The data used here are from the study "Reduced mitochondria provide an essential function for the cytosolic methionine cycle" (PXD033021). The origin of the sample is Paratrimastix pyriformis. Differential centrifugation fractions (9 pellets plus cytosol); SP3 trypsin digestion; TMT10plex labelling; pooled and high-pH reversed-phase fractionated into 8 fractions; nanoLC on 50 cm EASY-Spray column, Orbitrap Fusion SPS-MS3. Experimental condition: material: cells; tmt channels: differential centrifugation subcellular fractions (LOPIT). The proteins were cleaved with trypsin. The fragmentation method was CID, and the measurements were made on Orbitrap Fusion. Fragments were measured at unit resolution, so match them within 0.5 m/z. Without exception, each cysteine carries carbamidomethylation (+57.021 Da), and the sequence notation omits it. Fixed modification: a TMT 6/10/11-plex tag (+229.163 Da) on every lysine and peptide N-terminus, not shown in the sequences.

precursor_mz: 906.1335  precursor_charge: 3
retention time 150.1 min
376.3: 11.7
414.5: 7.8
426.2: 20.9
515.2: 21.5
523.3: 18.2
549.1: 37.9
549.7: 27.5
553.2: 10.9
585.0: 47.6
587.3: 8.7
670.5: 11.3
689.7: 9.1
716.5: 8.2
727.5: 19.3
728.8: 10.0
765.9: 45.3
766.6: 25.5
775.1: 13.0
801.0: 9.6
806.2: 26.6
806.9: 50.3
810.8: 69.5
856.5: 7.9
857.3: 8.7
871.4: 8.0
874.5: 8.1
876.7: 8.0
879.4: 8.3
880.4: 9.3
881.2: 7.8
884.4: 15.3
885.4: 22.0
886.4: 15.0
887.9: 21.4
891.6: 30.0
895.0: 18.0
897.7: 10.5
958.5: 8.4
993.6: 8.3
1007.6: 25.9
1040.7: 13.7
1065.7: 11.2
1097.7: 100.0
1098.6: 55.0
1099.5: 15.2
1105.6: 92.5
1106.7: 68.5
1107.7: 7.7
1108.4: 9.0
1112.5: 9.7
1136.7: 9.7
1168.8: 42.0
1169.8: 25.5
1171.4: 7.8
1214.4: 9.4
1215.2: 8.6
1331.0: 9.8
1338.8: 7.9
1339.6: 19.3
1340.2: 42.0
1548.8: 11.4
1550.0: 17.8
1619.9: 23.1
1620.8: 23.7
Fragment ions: y1 +K 376.3 | y3 +FF 670.5 | y4 +G 727.5 | y5 +E 856.5 | y8 +PSG 1097.7 | y9 +A 1168.8 | y9++ 585.0 | y14++ 880.4 | b2 +AL 414.5 | b8 958.5 | b9 +F 1105.6 | b13 1548.8 | b13++ 775.1 | b14 +A 1619.9 | b14++ 810.8 | b21++ 1171.4 | b12-H2O++ 716.5 | b13-H2O++ 765.9 | y8 isotope 1098.6 | b9 isotope 1106.7 | y9 isotope 1169.8 | b14 isotope 1620.8
Ranking:
  ALFGGPEGFPCSVAPSGEGFFK - 90%
Formula: C121[13C]8H188N26[15N]2O34S | Monoisotopic mass: 2715.3773 Da | Matched intensity: 51% | Backbone bonds with an ion: 9 of 21 | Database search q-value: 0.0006 | From protein: Vps53 (PAPYR_3146, A0ABQ8UMX6) | Measured neutral mass: 2715.379 Da